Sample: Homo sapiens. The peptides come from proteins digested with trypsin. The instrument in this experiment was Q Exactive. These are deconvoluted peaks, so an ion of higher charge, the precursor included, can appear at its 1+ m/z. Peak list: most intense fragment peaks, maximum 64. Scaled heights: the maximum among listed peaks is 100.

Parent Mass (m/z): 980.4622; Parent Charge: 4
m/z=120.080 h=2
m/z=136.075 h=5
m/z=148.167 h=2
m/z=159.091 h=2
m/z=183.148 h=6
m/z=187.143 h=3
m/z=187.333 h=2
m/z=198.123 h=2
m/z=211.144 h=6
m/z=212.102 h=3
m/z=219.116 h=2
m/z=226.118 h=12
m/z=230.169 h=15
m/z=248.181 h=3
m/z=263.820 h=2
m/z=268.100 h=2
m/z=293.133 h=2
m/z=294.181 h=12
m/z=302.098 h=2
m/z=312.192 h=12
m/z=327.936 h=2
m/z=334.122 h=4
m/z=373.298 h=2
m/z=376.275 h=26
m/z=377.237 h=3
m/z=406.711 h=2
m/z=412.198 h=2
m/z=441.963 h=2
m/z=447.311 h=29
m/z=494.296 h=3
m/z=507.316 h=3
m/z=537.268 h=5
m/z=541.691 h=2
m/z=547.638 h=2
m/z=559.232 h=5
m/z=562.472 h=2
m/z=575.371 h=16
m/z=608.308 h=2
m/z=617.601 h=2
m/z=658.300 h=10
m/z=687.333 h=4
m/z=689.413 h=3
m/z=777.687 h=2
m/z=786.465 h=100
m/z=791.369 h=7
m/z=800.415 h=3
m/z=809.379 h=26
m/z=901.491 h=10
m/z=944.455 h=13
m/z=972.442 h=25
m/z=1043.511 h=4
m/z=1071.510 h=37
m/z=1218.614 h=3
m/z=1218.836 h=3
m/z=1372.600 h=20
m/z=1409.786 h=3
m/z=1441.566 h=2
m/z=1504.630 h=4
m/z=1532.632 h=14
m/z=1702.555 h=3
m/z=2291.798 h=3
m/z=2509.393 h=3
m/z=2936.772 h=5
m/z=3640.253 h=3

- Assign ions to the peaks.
  y1	376.275
y2	447.311
y3	575.371
y4	689.413
y5	786.465
y6	901.491
y9	1218.614
b1	377.237
b2	537.268
b3	608.308
b6	809.379
b7	972.442
b8	1071.510
b11	1372.600
b12	1532.632
b6-18	791.369
a8	1043.511
a12	1504.630
PI-28 internal	183.148
PQ-28 internal	198.123
PI internal	211.144
PN internal	212.102
PQ internal	226.118
PIT-18 internal	294.181
GED internal	302.098
PIT internal	312.192
WM(+15.99) internal	334.122
PQW internal	412.198
PQWM(+15.99) internal	559.232
PQWM(+15.99)V internal	658.300
imm(F)	120.080
imm(Y)	136.075
imm(W)	159.091
whole tag	230.169

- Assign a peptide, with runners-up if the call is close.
  (+229.16)-FC(+57.02)AGGSYVGEDC(+57.02)PQWM(+15.99)VPITISTSEDPNQAK(+229.16) (near certain, 98%)

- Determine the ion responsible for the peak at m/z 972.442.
  m/z: 972.442 | Ion: b7 | Description: the first 7 residues (FCAGGSY), charge 1+

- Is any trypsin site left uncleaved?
  No, none.

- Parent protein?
  Puromycin-sensitive aminopeptidase (NPEPPS, P55786), residues 526 to 556.